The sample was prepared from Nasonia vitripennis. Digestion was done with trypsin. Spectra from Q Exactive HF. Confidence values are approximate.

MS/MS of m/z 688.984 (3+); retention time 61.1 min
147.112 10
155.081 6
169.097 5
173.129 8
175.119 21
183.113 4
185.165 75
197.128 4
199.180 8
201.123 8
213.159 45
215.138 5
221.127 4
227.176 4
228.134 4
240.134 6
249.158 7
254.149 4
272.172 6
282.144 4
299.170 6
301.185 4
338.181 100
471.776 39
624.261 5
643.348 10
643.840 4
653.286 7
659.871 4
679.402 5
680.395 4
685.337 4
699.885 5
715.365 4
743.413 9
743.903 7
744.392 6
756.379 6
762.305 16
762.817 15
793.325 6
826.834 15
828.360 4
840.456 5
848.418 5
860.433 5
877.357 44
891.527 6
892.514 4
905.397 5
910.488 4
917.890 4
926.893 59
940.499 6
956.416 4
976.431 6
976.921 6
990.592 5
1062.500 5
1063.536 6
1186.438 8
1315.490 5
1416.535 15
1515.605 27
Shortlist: {"LVVTEFEC[+57.0215]YRDEADYR": "very strong"}
Mods: carbamidomethylation on C8 | Elemental formula: C90H133N23O31S | Calculated monoisotopic mass: 2063.9259 Da | Explained intensity: 55% | Cleavages seen: 9 of 15 | Measured neutral mass: 2063.930 Da
Labelled peaks: 173.129: int VT-CO, 175.119: y1, 183.113: int VT-H2O, 185.165: a2, 201.123: int VT, 213.159: b2, 338.181: y2, 624.261: y9²⁺, 653.286: y5, 762.305: y11²⁺, 826.834: y12²⁺, 877.357: y13²⁺, 917.890: y14-H2O²⁺, 926.893: y14²⁺, 976.431: y15²⁺